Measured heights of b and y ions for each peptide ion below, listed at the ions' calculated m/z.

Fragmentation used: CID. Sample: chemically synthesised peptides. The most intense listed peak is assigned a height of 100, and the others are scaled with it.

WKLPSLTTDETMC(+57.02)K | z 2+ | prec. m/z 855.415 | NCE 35
-----
> mz 307.143 int 2.0 annotation y2
> mz 315.182 int 13.9 annotation b2
> mz 428.266 int 37.6 annotation b3
> mz 438.184 int 1.5 annotation y3
> mz 442.678 int 0.7 annotation y7^2+
> mz 464.269 int 0.3 annotation b8^2+
> mz 493.202 int 0.3 annotation y8^2+
> mz 525.318 int 0.9 annotation b4
> mz 539.232 int 3.7 annotation y4
> mz 586.303 int 0.7 annotation b10^2+
> mz 593.260 int 1.0 annotation y10^2+
> mz 612.350 int 2.0 annotation b5
> mz 636.827 int 0.4 annotation b11^2+
> mz 641.786 int 2.3 annotation y11^2+
> mz 668.274 int 9.9 annotation y5
> mz 698.328 int 17.2 annotation y12^2+
> mz 702.347 int 1.1 annotation b12^2+
> mz 725.434 int 7.2 annotation b6
> mz 762.376 int 4.7 annotation y13^2+
> mz 782.363 int 4.0 annotation b13^2+
> mz 783.301 int 4.4 annotation y6
> mz 826.482 int 5.3 annotation b7
> mz 884.349 int 4.6 annotation y7
> mz 927.530 int 0.9 annotation b8
> mz 985.396 int 12.4 annotation y8
> mz 1042.557 int 8.2 annotation b9
> mz 1098.481 int 3.0 annotation y9
> mz 1171.599 int 3.1 annotation b10
> mz 1185.513 int 4.4 annotation y10
> mz 1272.647 int 1.2 annotation b11
> mz 1282.565 int 100.0 annotation y11
> mz 1395.649 int 30.8 annotation y12
> mz 1403.688 int 2.9 annotation b12
> mz 1523.744 int 0.1 annotation y13
> mz 1563.718 int 1.1 annotation b13
-----

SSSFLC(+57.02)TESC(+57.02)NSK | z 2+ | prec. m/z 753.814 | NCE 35
-----
> mz 234.145 int 0.8 annotation y2
> mz 262.103 int 0.9 annotation b3
> mz 348.188 int 5.2 annotation y3
> mz 409.172 int 3.4 annotation b4
> mz 493.189 int 1.7 annotation y8^2+
> mz 508.218 int 16.7 annotation y4
> mz 522.256 int 17.0 annotation b5
> mz 549.731 int 5.1 annotation y9^2+
> mz 595.250 int 47.5 annotation y5
> mz 623.266 int 13.8 annotation y10^2+
> mz 666.782 int 16.3 annotation y11^2+
> mz 682.286 int 9.0 annotation b6
> mz 710.298 int 2.5 annotation y12^2+
> mz 724.293 int 15.4 annotation y6
> mz 783.334 int 2.7 annotation b7
> mz 825.341 int 50.0 annotation y7
> mz 912.377 int 11.9 annotation b8
> mz 985.371 int 100.0 annotation y8
> mz 999.409 int 5.9 annotation b9
> mz 1098.455 int 36.4 annotation y9
> mz 1159.439 int 2.5 annotation b10
> mz 1245.524 int 6.9 annotation y10
> mz 1273.482 int 5.2 annotation b11
> mz 1332.556 int 2.2 annotation y11
> mz 1360.514 int 5.2 annotation b12
-----

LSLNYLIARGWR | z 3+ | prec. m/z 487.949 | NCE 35
-----
> mz 175.119 int 0.1 annotation y1
> mz 201.123 int 7.1 annotation b2
> mz 287.664 int 0.5 annotation y4^2+
> mz 314.207 int 0.3 annotation b3
> mz 323.183 int 2.2 annotation y5^2+
> mz 361.198 int 0.1 annotation y2
> mz 379.725 int 5.0 annotation y6^2+
> mz 418.220 int 0.4 annotation y3
> mz 428.250 int 0.8 annotation b4
> mz 436.267 int 5.8 annotation y7^2+
> mz 517.798 int 10.8 annotation y8^2+
> mz 522.814 int 0.5 annotation b9^2+
> mz 551.324 int 0.1 annotation b10^2+
> mz 574.820 int 31.3 annotation y9^2+
> mz 591.314 int 0.4 annotation b5
> mz 631.362 int 100.0 annotation y10^2+
> mz 644.364 int 0.3 annotation b11^2+
> mz 645.358 int 0.1 annotation y5
> mz 674.878 int 59.4 annotation y11^2+
> mz 704.398 int 0.4 annotation b6
> mz 758.442 int 0.1 annotation y6
> mz 817.482 int 0.1 annotation b7
> mz 871.526 int 0.1 annotation y7
-----

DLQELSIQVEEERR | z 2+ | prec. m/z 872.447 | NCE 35
-----
> mz 331.220 int 5.2 annotation y2
> mz 357.177 int 1.0 annotation b3
> mz 460.263 int 3.0 annotation y3
> mz 473.241 int 0.2 annotation y7^2+
> mz 486.219 int 2.9 annotation b4
> mz 529.783 int 1.9 annotation y8^2+
> mz 573.299 int 2.2 annotation y9^2+
> mz 589.305 int 4.9 annotation y4
> mz 599.304 int 1.7 annotation b5
> mz 629.841 int 14.1 annotation y10^2+
> mz 686.336 int 2.0 annotation b6
> mz 694.362 int 2.2 annotation y11^2+
> mz 718.348 int 1.1 annotation y5
> mz 758.392 int 3.1 annotation y12^2+
> mz 785.391 int 0.2 annotation b13^2+
> mz 799.420 int 0.9 annotation b7
> mz 814.934 int 100.0 annotation y13^2+
> mz 817.416 int 1.6 annotation y6
> mz 927.478 int 1.3 annotation b8
> mz 945.475 int 1.6 annotation y7
> mz 1026.547 int 1.8 annotation b9
> mz 1058.559 int 0.7 annotation y8
> mz 1145.591 int 1.9 annotation y9
> mz 1155.589 int 0.6 annotation b10
> mz 1258.675 int 0.7 annotation y10
> mz 1284.632 int 0.8 annotation b11
> mz 1387.718 int 0.5 annotation y11
> mz 1413.674 int 0.8 annotation b12
> mz 1569.776 int 4.3 annotation b13
-----

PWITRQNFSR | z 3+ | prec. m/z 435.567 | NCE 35
-----
> mz 131.579 int 0.1 annotation y2^2+
> mz 175.119 int 1.7 annotation y1
> mz 205.113 int 0.1 annotation y3^2+
> mz 262.135 int 1.7 annotation y4^2+
> mz 262.151 int 1.7 annotation y2
> mz 284.139 int 44.7 annotation b2
> mz 326.164 int 0.2 annotation y5^2+
> mz 327.690 int 3.1 annotation b5^2+
> mz 391.719 int 1.4 annotation b6^2+
> mz 404.215 int 5.7 annotation y6^2+
> mz 409.219 int 3.0 annotation y3
> mz 448.741 int 1.3 annotation b7^2+
> mz 498.271 int 0.7 annotation b4
> mz 522.275 int 1.0 annotation b8^2+
> mz 523.262 int 2.3 annotation y4
> mz 565.791 int 0.7 annotation b9^2+
> mz 604.320 int 100.0 annotation y9^2+
> mz 651.321 int 2.3 annotation y5
> mz 654.372 int 0.5 annotation b5
> mz 782.431 int 0.1 annotation b6
> mz 807.422 int 0.1 annotation y6
> mz 896.474 int 0.1 annotation b7
> mz 1021.554 int 0.1 annotation y8
> mz 1043.542 int 0.1 annotation b8
> mz 1130.574 int 0.1 annotation b9
-----

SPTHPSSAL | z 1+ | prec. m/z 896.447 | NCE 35
-----
> mz 286.140 int 2.3 annotation b3
> mz 290.171 int 0.7 annotation y3
> mz 377.203 int 6.2 annotation y4
> mz 423.199 int 73.1 annotation b4
> mz 474.256 int 71.6 annotation y5
> mz 520.251 int 6.9 annotation b5
> mz 607.283 int 9.4 annotation b6
> mz 611.315 int 69.7 annotation y6
> mz 694.315 int 30.2 annotation b7
> mz 712.362 int 48.5 annotation y7
> mz 765.353 int 100.0 annotation b8
> mz 809.415 int 9.2 annotation y8
-----

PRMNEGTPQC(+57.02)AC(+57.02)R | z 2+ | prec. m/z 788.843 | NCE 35
-----
> mz 254.161 int 9.4 annotation b2
> mz 335.150 int 3.0 annotation y2
> mz 343.158 int 2.0 annotation b6^2+
> mz 385.202 int 3.5 annotation b3
> mz 396.168 int 0.4 annotation y6^2+
> mz 406.187 int 4.1 annotation y3
> mz 442.208 int 0.4 annotation b8^2+
> mz 475.203 int 1.3 annotation y8^2+
> mz 499.245 int 8.5 annotation b4
> mz 506.237 int 2.7 annotation b9^2+
> mz 566.217 int 10.5 annotation y4
> mz 586.253 int 0.8 annotation b10^2+
> mz 596.745 int 0.6 annotation y10^2+
> mz 621.771 int 0.9 annotation b11^2+
> mz 628.287 int 54.2 annotation b5
> mz 662.266 int 1.2 annotation y11^2+
> mz 685.309 int 7.2 annotation b6
> mz 694.276 int 4.7 annotation y5
> mz 701.787 int 1.9 annotation b12^2+
> mz 740.316 int 13.5 annotation y12^2+
> mz 791.329 int 1.2 annotation y6
> mz 892.376 int 9.3 annotation y7
> mz 949.398 int 100.0 annotation y8
> mz 1011.468 int 12.1 annotation b9
> mz 1078.440 int 9.1 annotation y9
> mz 1171.498 int 1.3 annotation b10
> mz 1192.483 int 13.6 annotation y10
> mz 1242.535 int 9.6 annotation b11
> mz 1323.524 int 34.0 annotation y11
> mz 1402.566 int 3.3 annotation b12
-----

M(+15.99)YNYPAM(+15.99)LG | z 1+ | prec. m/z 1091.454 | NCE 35
-----
> mz 311.106 int 0.5 annotation b2
> mz 336.159 int 2.3 annotation y3
> mz 407.196 int 1.4 annotation y4
> mz 425.149 int 2.4 annotation b3
> mz 504.249 int 100.0 annotation y5
> mz 588.212 int 10.4 annotation b4
> mz 667.312 int 38.1 annotation y6
> mz 685.265 int 1.3 annotation b5
> mz 756.302 int 6.4 annotation b6
> mz 781.355 int 12.2 annotation y7
> mz 903.338 int 19.7 annotation b7
> mz 944.418 int 1.1 annotation y8
> mz 1016.422 int 50.2 annotation b8
-----